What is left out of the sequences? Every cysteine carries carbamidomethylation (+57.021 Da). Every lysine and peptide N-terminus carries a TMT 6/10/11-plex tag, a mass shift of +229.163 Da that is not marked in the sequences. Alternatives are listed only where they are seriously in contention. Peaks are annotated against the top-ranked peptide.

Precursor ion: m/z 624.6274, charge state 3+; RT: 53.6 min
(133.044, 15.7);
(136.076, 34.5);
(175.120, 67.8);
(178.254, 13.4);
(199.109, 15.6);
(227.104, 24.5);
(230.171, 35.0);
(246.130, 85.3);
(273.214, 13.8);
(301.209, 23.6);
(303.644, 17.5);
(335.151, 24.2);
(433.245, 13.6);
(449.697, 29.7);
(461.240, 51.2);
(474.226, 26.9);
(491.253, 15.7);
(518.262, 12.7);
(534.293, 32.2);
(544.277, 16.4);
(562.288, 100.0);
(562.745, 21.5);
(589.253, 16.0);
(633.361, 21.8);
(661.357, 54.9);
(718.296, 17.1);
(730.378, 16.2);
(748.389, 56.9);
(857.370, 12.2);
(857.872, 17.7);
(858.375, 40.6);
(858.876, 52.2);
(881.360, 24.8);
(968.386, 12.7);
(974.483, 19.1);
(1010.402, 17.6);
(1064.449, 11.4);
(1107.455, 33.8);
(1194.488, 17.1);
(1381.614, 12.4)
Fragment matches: 175.12 = y1 +R | 491.25 = y3 +CR | 246.13 = y3++ | 303.64 = y4++ +D | 449.70 = y6++ +YE | 562.75 = y8++ +PE | 301.21 = b1 +A | 461.24 = b2 +C | 562.29 = b3 +T | 661.36 = b4 +V | 748.39 = b5 +S | 974.48 = b7 +PE | 1381.61 = b10 +YED | 474.23 = y3-NH3 | 589.25 = y4-NH3 | 718.30 = y5-NH3 | 881.36 = y6-NH3 | 1010.40 = y7-NH3 | 1107.46 = y8-NH3 | 1194.49 = y9-NH3 | 544.28 = b3-H2O | 730.38 = b5-H2O | 273.21 = a1 | 433.25 = a2 | 534.29 = a3 | 633.36 = a4 | 199.11 = int(PE-CO) | 227.10 = int(PE) | 133.04 = Imm-C(cam) | 136.08 = Imm-Y | 230.17 = whole tag
Match: ACTVSPEYEDCRR (prob. 99%)
Formula: C73[13C]4H123N22[15N]O27S2
Monoisotopic mass: 1870.8505 Da
Bonds covered: 9 of 12

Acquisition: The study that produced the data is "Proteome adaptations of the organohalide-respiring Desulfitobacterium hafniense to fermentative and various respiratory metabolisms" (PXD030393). Sampled organism(s): Desulfitobacterium hafniense DCB-2. The sample: strain: DCB-2; material: cells; extract: OFF-Gel peptide fraction; fraction: 03. The proteins were cleaved with trypsin. Spectra were recorded on Orbitrap Fusion Lumos using HCD fragmentation.